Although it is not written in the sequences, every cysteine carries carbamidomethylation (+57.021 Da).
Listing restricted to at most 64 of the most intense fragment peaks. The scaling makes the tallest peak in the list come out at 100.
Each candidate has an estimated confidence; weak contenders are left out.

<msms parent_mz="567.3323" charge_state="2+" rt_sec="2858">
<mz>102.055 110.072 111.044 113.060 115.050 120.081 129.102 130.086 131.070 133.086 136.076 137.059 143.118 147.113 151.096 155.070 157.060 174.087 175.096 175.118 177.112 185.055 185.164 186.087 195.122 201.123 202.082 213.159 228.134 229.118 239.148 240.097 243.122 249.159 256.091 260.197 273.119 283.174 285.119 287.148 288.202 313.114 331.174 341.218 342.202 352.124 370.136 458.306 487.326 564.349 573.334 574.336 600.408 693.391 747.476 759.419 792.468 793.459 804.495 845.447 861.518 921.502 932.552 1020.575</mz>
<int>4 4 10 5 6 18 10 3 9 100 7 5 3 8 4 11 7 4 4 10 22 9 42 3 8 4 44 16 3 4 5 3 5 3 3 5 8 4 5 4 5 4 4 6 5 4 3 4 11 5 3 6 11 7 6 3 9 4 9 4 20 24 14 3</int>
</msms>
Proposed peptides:
#1 LVEVEYLLR [0.99]
Elemental formula: C53H88N12O15 | Mass error: +0.7 ppm | Intensity explained: 21% | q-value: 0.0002 | Neutral mass: 1132.650 Da
Ions assigned: 102.055 Imm-E, 136.076 Imm-Y, 175.118 y_1, 185.164 a_2, 213.159 b_2, 288.202 y_2, 342.202 b_3, 564.349 y_4, 693.391 y_5, 921.502 y_7, 1020.575 y_8
Likely also present: LVAGLLGVESGQDAVIR, 3+, precursor 566.33. Ions: 341.218 b_4, 458.306 y_4, 573.334 y_5, 845.447 y_8

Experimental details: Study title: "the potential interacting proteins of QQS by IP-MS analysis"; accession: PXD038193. This sample is of Arabidopsis thaliana origin. Recorded for this sample: material: anthers; time: flower stage 12-15; genotype: wild type; extract: anti-FLAG immunoprecipitation. The proteins were cleaved with trypsin. Recorded with HCD fragmentation (instrument: LTQ).